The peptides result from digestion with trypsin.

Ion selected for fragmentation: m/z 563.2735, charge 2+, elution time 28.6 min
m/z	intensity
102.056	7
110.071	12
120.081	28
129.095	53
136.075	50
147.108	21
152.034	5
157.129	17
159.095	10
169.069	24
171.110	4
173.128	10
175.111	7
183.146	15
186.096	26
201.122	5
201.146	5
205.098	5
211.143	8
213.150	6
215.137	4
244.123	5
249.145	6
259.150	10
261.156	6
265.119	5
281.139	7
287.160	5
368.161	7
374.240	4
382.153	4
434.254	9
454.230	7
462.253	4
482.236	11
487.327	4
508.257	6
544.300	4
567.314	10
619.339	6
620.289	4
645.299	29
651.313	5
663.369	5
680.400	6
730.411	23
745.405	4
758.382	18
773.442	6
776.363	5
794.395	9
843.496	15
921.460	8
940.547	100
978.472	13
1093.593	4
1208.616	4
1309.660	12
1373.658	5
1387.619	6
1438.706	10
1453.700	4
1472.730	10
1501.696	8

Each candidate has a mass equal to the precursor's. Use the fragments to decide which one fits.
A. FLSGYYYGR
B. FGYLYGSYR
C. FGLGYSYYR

FGYLYGSYR, labeled B.

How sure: 0.99
Fragment ions: 136.075 Y immonium; 645.299 y5+; 120.081 F immonium; 758.382 y6+; 978.472 y8+; 482.236 y4+; 921.460 y7+; 368.161 b3+; 205.098 b2+
Probably co-isolated: GQPLNELLNK, 2+, precursor 563.32. Ions: 261.156 y2+; 374.240 y3+; 487.327 y4+; 730.411 y6+; 843.496 y7+; 940.547 y8+